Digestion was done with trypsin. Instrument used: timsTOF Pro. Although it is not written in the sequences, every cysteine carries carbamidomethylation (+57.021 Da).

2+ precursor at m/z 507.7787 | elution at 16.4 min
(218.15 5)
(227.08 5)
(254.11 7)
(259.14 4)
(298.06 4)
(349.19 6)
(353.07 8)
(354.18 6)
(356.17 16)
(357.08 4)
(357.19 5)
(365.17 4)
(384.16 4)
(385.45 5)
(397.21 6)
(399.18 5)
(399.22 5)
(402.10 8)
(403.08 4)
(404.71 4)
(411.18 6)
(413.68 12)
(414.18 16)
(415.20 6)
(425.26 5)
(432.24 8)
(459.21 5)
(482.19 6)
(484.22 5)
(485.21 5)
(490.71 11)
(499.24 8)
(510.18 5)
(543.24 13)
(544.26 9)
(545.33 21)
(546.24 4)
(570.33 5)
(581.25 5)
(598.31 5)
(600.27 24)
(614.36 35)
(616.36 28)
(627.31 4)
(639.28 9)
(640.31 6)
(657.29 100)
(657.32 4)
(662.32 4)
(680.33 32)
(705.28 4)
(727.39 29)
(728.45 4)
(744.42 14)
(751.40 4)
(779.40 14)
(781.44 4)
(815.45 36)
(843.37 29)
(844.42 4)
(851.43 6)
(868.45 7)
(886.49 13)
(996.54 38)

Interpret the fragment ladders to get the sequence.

With m/z 507.7787 and charge 2+, the precursor has a neutral mass of 1013.543 Da.

The y-ion series, read from the C-terminus, with a start of 19.018 (water plus a proton):
y2 218.15: +199.13 = a gap consistent with A + K
y4 432.24: +214.09 = a gap consistent with D + V
y5 545.33: +113.09 = L/I
y6 616.36: +71.03 = A
y7 744.42: +128.06 = Q
y8 815.45: +71.03 = A
y9 886.49: +71.04 = A
Intact peptide (MH+) less the final y ion: 128.06 = Q

Result: QAAQAL{214.09}{199.13}, incomplete where a mass is shown. L is written for L/I.

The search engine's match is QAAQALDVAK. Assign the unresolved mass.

214.09 = DV (calculated 214.095)
199.13 = AK (calculated 199.132)
The whole peptide comes to 1013.551 Da, against 1013.543 measured.

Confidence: almost certain, 99%
What each peak is: y2 at 218.15, b3-NH3 at 254.11, y8-H2O^2 at 399.22, y4 at 432.24, y5 at 545.33, y6 at 616.36, b7-H2O at 680.33, y7-NH3 at 727.39, y7 at 744.42, b8-H2O at 779.40, y8 at 815.45, b9-NH3 at 851.43, b9 at 868.45, y9 at 886.49